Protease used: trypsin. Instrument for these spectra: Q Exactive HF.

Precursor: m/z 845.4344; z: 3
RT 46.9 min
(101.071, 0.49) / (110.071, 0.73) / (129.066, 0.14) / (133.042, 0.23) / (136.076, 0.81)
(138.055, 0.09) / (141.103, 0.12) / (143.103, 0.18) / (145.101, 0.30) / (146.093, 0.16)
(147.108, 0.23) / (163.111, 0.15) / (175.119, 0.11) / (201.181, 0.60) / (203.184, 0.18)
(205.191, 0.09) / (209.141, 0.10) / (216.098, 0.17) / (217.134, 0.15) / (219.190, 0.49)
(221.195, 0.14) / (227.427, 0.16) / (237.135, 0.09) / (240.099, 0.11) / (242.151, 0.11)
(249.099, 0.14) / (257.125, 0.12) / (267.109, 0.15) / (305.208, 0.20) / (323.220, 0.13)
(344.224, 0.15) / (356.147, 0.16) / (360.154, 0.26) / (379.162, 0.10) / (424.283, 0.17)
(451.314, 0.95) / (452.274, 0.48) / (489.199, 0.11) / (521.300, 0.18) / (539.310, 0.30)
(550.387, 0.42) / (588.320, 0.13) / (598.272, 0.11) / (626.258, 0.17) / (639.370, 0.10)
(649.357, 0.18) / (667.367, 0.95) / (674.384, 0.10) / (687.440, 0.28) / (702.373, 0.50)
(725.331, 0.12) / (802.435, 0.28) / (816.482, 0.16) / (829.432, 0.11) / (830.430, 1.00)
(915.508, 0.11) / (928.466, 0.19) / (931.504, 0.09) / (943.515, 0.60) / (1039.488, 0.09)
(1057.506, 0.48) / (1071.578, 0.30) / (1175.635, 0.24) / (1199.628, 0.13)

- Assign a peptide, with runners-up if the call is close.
  [+304.2054]-FSQYLQQC[+57.0215]PFDEHVK[+304.2054]
Assignment confidence: 99%

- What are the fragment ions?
  451.31,y1
550.39,y2
687.44,y3
344.22,y3²⁺
816.48,y4
931.50,y5
1175.64,y7
588.32,y7²⁺
452.27,b1
539.31,b2
667.37,b3
830.43,b4
943.52,b5
1071.58,b6
1199.63,b7
521.30,b2-H2O
649.36,b3-H2O
424.28,a1
639.37,a3
802.44,a4
216.10,int. SQ
237.14,int. HV
249.10,int. EH-H2O
257.13,int. QQ
267.11,int. EH
360.15,int. PFD
379.16,int. SQY
101.07,immonium Q
110.07,immonium H
133.04,immonium C(cam)
136.08,immonium Y
305.21,tag ion

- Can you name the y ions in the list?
  y1, y2, y3, y4, y5 and y7.

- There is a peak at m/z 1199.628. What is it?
  Ion: b7. m/z: 1199.628. Corresponds to the first 7 residues (FSQYLQQ), charge 1+.

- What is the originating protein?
  Albumin (ALB, P02769, Bos taurus), residues 51 to 65; it is shared, with other genes numbering 3.